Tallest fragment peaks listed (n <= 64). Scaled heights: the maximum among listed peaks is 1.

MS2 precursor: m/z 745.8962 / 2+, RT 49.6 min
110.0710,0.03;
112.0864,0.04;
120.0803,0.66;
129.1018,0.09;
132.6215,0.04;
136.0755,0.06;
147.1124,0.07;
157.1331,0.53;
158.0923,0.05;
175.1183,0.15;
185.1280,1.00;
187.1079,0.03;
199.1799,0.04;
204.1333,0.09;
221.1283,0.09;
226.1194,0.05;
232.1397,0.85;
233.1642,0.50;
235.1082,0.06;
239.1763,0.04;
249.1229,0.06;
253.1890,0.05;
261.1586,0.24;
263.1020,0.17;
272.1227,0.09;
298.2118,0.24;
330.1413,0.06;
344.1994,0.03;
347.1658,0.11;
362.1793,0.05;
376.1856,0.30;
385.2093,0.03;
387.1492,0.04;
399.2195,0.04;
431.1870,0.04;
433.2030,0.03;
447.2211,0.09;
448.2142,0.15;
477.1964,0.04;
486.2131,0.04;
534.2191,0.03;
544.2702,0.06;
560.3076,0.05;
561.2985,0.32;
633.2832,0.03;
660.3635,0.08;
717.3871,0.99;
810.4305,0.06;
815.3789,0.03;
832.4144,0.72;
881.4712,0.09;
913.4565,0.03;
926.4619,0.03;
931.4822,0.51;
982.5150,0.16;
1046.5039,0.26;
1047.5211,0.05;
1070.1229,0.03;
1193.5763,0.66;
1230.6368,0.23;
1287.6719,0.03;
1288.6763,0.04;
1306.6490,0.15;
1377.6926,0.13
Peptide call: LAIFDVDGVLTDGR 99%
Formula: C66H107N17O22; Mass error: +0.1 ppm; Neutral mass: 1489.778 Da; Order not shown by the fragments: none
Peak annotations: imm. R-17 (112.0864); imm. F (120.0803); a2 (157.1331); y1-17 (158.0923); y1 (175.1183); b2 (185.1280); y2 (232.1397); internal IF-28 (233.1642); internal FD-28 (235.1082); internal IF (261.1586); internal FD (263.1020); internal VDG (272.1227); b3 (298.2118); y3-17 (330.1413); y3 (347.1658); internal IFD (376.1856); internal DGVL (385.2093); internal DVDG (387.1492); y4-17 (431.1870); internal AIFD (447.2211); y4 (448.2142); internal FDVD (477.1964); y5-17 (544.2702); b5 (560.3076); y5 (561.2985); y6 (660.3635); y7 (717.3871); y8 (832.4144); y9 (931.4822); y10 (1046.5039); y11 (1193.5763); y12 (1306.6490); y13 (1377.6926)

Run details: Digestion of the proteins employed trypsin. Measured on LTQ Orbitrap Velos (HCD).